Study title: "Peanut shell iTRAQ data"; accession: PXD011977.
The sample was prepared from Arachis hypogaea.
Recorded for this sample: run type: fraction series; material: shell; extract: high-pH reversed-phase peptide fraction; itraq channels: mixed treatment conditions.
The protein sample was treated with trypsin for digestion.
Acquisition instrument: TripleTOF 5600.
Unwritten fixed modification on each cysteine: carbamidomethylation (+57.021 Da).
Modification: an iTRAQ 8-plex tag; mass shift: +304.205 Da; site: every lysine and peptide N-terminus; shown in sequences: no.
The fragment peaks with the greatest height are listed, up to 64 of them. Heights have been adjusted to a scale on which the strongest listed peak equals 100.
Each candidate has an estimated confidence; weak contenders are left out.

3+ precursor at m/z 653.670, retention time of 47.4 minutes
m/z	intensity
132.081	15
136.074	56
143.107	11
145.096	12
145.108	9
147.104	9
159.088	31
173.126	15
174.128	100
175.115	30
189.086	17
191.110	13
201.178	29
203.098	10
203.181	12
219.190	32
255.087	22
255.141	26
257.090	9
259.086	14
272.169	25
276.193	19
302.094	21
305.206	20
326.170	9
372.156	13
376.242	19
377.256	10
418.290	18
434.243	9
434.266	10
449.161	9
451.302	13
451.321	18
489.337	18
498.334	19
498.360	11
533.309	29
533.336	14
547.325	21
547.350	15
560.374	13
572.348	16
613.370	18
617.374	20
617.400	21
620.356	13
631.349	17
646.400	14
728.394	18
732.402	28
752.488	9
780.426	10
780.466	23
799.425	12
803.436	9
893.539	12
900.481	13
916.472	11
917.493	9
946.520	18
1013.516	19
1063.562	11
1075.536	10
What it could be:
- IN(deam)SYTEFADN(deam)ILPR [95%]
Modified residues: deamidation on N2 and deamidation on N10 | Chemical formula: C81[13C]7H135N20[15N]O29 | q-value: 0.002 | From protein: 1,4-alpha-glucan-branching enzyme 1, chloroplastic/amyloplastic (Ahy_A08g037742, A0A445BRM6) | Position in protein: 271-284 | Measured neutral mass: 1957.988 Da | Order not shown by the fragments: N2-S3, Y4-T5
Peak identities: 136.074 [Imm-Y], 175.115 [y1], 255.141 [y2-NH3], 272.169 [y2], 302.094 [internal ADN(deam)], 418.290 [b1], 449.161 [internal FADN(deam)], 498.334 [y4], 613.370 [y5], 620.356 [b3], 728.394 [y6], 799.425 [y7], 1013.516 [b6], 1075.536 [y9]